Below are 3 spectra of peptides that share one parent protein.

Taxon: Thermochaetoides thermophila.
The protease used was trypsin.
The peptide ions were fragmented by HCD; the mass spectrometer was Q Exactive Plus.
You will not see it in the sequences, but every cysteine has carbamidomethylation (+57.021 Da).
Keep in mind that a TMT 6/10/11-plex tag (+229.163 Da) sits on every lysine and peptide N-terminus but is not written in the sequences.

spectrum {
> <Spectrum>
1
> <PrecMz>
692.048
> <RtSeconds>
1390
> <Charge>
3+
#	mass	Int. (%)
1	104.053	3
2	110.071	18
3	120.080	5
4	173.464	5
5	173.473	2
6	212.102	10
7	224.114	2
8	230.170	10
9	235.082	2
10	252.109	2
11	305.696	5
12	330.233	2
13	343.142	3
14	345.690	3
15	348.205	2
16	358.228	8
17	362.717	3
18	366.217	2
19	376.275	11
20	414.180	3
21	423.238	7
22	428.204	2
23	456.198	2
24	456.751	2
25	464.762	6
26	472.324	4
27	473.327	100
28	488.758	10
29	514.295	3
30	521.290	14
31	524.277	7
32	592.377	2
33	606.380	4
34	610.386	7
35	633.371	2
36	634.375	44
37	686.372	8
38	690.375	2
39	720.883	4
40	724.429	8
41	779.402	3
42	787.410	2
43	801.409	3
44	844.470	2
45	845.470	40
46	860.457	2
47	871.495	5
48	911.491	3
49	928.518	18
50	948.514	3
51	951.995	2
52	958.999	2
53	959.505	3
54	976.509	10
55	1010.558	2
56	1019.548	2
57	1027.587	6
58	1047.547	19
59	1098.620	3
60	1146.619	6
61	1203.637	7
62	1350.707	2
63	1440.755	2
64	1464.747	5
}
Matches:
#1 QYLPNMAVGFNHPK (99%)
Peak identities: 104.053 (imm(M)); 110.071 (imm(H)); 120.080 (imm(F)); 212.102 (PN internal); 224.114 (NH-CO internal); 230.170 (cleaved tag); 252.109 (NH internal); 305.696 (y3 2+); 330.233 (a1); 343.142 (PNM internal); 358.228 (b1); 362.717 (y4 2+); 376.275 (y1); 414.180 (PNMA internal); 456.198 (GFNH internal); 464.762 (y6 2+); 473.327 (y2); 514.295 (y7 2+); 521.290 (b2); 592.377 (y3-H2O); 606.380 (a3); 610.386 (y3); 634.375 (b3); 686.372 (p-NH3 3+); 720.883 (y11 2+); 724.429 (y4); 801.409 (b12 2+); 845.470 (b5); 871.495 (y5); 911.491 (y6-NH3); 928.518 (y6); 948.514 (a6); 976.509 (b6); 1010.558 (y7-NH3); 1019.548 (a7); 1027.587 (y7); 1047.547 (b7); 1098.620 (y8); 1146.619 (b8); 1203.637 (b9); 1350.707 (b10); 1440.755 (y11); 1464.747 (b11)

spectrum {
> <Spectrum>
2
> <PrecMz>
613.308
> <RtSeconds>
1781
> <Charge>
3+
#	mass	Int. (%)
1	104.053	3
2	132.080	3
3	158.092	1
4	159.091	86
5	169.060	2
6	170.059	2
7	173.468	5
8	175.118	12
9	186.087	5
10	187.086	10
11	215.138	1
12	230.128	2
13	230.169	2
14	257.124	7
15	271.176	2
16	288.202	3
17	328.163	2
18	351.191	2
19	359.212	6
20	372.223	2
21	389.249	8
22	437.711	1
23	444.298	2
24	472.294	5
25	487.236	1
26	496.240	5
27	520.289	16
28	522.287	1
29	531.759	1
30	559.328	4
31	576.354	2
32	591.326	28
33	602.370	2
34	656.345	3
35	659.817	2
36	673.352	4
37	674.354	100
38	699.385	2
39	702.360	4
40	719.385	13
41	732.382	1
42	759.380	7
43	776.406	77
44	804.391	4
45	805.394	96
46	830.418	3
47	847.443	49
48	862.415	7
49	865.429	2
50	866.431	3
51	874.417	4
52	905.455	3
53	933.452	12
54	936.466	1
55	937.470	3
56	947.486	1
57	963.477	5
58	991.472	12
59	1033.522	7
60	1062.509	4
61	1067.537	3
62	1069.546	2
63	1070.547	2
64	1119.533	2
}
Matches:
#1 EISDMWAGQAMTLR (99%)
Peak identities: 104.053 (imm(M)); 158.092 (y1-NH3); 159.091 (imm(W)); 175.118 (y1); 186.087 (GQ internal); 215.138 (TL internal); 230.169 (cleaved tag); 257.124 (AGQ internal); 271.176 (y2-NH3); 288.202 (y2); 328.163 (AGQA internal); 351.191 (y6-H2O 2+); 359.212 (b1); 372.223 (y3-NH3); 389.249 (y3); 444.298 (a2); 472.294 (b2); 520.289 (y4); 559.328 (b3); 591.326 (y5); 656.345 (b4-H2O); 674.354 (b4); 702.360 (y6-NH3); 719.385 (y6); 759.380 (y7-NH3); 776.406 (y7); 805.394 (b5); 830.418 (y8-NH3); 847.443 (y8); 963.477 (a6); 991.472 (b6); 1033.522 (y9); 1062.509 (b7); 1119.533 (b8)

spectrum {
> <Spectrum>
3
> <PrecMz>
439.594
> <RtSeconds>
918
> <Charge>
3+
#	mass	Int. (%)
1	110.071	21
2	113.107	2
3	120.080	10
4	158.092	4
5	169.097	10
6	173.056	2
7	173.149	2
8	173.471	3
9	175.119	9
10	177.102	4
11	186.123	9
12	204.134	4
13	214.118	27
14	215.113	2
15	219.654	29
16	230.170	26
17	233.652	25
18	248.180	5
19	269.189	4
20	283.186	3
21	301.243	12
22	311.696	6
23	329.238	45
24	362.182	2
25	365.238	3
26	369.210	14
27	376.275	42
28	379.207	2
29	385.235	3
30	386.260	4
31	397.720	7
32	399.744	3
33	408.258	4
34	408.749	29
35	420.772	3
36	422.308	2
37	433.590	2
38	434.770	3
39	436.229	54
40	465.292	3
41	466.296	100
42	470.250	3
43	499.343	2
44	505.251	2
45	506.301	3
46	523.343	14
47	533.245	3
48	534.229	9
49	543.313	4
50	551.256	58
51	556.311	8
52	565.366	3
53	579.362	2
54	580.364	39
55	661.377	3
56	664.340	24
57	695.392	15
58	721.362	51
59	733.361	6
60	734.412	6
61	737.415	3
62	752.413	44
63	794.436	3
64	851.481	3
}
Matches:
#1 VHVGDGFK (99%)
Peak identities: 110.071 (imm(H)); 120.080 (imm(F)); 173.056 (GD internal); 230.170 (cleaved tag); 233.652 (b2 2+); 283.186 (b3 2+); 301.243 (a1); 311.696 (b4 2+); 329.238 (b1); 369.210 (b5 2+); 376.275 (y1); 397.720 (b6 2+); 433.590 (p-H2O 3+); 466.296 (b2); 523.343 (y2); 565.366 (b3); 580.364 (y3); 695.392 (y4); 737.415 (b5); 752.413 (y5); 794.436 (b6); 851.481 (y6)

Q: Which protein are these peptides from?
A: Spermidine synthase-like protein (CTHT_0062570, G0SE62, Chaetomium thermophilum).

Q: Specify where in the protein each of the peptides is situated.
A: EISDMWAGQAMTLR (19-32), QYLPNMAVGFNHPK (131-144), VHVGDGFK (147-154).

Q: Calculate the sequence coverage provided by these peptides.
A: Out of 296 residues, 36; that is 12%.